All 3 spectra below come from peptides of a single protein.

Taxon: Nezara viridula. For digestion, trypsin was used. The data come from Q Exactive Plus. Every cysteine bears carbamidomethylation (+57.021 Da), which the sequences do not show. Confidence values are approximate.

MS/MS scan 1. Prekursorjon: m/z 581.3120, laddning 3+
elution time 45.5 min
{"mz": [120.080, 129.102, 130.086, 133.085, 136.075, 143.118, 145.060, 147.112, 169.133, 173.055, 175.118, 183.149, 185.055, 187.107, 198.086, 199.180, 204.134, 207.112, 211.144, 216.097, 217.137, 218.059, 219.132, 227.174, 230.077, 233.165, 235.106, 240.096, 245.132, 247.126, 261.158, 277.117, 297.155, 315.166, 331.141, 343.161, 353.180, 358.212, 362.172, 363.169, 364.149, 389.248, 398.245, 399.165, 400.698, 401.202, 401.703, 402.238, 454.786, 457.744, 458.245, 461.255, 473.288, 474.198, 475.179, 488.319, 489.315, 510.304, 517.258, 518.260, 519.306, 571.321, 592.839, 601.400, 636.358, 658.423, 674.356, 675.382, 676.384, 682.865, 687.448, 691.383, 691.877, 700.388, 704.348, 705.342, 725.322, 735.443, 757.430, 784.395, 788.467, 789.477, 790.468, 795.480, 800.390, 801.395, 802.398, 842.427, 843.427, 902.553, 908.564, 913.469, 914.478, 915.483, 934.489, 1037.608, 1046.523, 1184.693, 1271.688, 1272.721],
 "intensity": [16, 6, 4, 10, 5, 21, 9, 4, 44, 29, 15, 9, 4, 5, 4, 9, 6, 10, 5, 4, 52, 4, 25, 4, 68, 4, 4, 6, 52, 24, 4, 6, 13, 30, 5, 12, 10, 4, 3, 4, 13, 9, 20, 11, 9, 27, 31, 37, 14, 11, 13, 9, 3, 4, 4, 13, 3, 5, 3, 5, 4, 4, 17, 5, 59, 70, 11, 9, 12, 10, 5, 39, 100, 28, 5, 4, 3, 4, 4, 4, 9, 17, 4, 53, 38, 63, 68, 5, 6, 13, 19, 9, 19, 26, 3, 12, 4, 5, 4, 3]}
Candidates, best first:
  DGGIQSFELHGLVTLR | high
Ions assigned: 691.877 is y12-NH3++, 658.423 is y6+, 230.077 is b3+, 636.358 is y11++, 795.480 is y7+, 691.383 is y12-H2O++, 315.166 is a4+, 173.055 is b2+, 700.388 is y12++, 398.245 is y7++, 908.564 is y8+, 592.839 is y10++, 120.080 is F immonium, 175.118 is y1+, 454.786 is y8++, 488.319 is y4+, 364.149 is SFE internal, 343.161 is b4+, 1037.608 is y9+, 207.112 is SF-CO internal, 389.248 is y3+, 145.060 is a2+, 277.117 is FE internal, 601.400 is y5+, 510.304 is y9-H2O++, 519.306 is y9++, 216.097 is QS internal, 198.086 is QS-H2O internal, 235.106 is SF internal

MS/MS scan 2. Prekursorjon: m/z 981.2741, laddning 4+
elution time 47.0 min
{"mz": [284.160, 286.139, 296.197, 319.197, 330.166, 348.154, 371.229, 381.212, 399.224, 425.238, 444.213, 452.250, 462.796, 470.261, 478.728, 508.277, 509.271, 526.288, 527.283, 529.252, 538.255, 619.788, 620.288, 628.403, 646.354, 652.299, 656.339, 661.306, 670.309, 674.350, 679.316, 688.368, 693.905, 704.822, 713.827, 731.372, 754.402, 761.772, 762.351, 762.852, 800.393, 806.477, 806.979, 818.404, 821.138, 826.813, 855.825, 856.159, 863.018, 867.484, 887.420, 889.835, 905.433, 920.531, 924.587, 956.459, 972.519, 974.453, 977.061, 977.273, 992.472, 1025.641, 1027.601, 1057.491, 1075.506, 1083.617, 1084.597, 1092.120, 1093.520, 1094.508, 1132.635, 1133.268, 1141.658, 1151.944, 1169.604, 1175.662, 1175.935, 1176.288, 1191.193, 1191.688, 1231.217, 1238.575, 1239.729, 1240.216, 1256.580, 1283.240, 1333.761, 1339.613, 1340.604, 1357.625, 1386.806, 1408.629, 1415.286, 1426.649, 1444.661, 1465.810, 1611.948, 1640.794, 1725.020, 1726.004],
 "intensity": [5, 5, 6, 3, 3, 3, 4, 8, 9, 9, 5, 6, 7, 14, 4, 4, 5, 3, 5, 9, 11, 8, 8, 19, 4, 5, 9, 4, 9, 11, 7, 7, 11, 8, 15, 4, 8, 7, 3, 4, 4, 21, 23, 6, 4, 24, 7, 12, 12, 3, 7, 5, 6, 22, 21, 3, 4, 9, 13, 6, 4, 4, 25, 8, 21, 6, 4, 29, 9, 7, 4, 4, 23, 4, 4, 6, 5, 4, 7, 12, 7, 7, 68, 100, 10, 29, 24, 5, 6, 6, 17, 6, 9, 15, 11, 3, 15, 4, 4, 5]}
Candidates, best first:
  TPSIAGFGSSSTYTSPVVETIDLPKPTYTPAKPVLTAK | fairly high
Ions assigned: 1239.729 is y23++, 1283.240 is y24++, 1092.120 is y20++, 1027.601 is y19++, 826.813 is y23+++, 1333.761 is y25++, 1141.658 is y21++, 806.979 is y15++ iso1, 920.531 is y17++, 1075.506 is b12-H2O+, 806.477 is y15++, 924.587 is y9+, 628.403 is y6+, 1386.806 is y13+, 1426.649 is b15-H2O+, 1611.948 is y15+, 470.261 is b5+, 977.061 is y18++, 856.159 is y24+++ iso1, 863.018 is y16++, 1191.688 is y22++ iso1, 693.905 is y13++, 674.350 is b7+, 1444.661 is b15+, 1256.580 is b13+, 1093.520 is b12+, 656.339 is b7-H2O+, 399.224 is b4+, 425.238 is PVVE internal, 1415.286 is y26++, 974.453 is b11-H2O+, 381.212 is b4-H2O+, 1191.193 is y22++, 462.796 is y9++, 1231.217 is y23-NH3++, 1238.575 is b13-H2O+, 887.420 is b10-H2O+, 688.368 is PKPTYT internal, 855.825 is y24+++, 452.250 is b5-H2O+, 818.404 is b9+, 1357.625 is b14+, 1083.617 is y20-NH3++, 296.197 is PVV internal, 905.433 is b10+, 1339.613 is b14-H2O+, 284.160 is SPV internal, 527.283 is b6+, 286.139 is b3+, 509.271 is b6-H2O+, 731.372 is b8+, 992.472 is b11+, 1640.794 is b17+, 800.393 is b9-H2O+, 646.354 is a7+, 1025.641 is y10+, 1725.020 is y16+, 371.229 is a4+, 1132.635 is y21-H2O++, 1465.810 is y27++, 319.197 is y3+, 330.166 is VET internal, 526.288 is PVVET internal

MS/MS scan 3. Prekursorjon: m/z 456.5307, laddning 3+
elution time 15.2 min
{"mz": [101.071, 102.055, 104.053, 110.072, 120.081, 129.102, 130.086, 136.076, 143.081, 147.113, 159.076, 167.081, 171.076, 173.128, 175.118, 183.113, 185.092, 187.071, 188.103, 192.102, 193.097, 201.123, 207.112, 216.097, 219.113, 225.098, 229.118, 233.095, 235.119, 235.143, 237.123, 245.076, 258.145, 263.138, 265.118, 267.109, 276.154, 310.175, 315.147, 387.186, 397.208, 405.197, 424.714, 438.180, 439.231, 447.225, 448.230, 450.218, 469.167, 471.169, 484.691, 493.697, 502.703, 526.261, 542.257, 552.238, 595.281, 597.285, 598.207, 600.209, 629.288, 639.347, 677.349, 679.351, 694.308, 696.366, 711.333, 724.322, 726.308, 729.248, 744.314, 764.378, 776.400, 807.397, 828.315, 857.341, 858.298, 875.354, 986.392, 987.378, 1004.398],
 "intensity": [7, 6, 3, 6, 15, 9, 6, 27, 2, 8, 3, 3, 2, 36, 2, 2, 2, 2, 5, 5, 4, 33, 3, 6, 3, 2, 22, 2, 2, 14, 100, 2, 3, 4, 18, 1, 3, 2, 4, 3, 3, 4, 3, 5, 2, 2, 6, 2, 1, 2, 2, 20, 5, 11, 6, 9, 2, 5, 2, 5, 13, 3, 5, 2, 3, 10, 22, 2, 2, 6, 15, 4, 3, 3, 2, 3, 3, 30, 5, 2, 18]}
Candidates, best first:
  TYVEMDSHEEK | high
Ions assigned: 237.123 is a2+, 201.123 is VE-CO internal, 875.354 is y7+, 136.076 is Y immonium, 229.118 is VE internal, 493.697 is y8-H2O++, 265.118 is b2+, 1004.398 is y8+, 744.314 is y6+, 235.143 is YV-CO internal, 629.288 is y5+, 552.238 is y9++, 129.102 is y1-H2O+, 147.113 is y1+, 102.055 is E immonium, 110.072 is H immonium, 542.257 is y4+, 130.086 is y1-NH3+, 502.703 is y8++, 986.392 is y8-H2O+, 438.180 is y7++, 263.138 is YV internal, 315.147 is y5++, 405.197 is y3+, 258.145 is y2-H2O+, 276.154 is y2+, 387.186 is y3-H2O+, 104.053 is M immonium, 857.341 is y7-H2O+, 987.378 is y8-NH3+, 225.098 is SH internal, 726.308 is y6-H2O+, 267.109 is HE internal, 469.167 is DSHE internal

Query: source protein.
Coatomer subunit delta (NEZAVI_LOCUS6354, A0A9P0MI55).

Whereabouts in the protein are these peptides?
TYVEMDSHEEK (132-142), TPSIAGFGSSSTYTSPVVETIDLPKPTYTPAKPVLTAK (180-217), DGGIQSFELHGLVTLR (282-297).

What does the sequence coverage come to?
13% coverage, from 65 of 505 residues.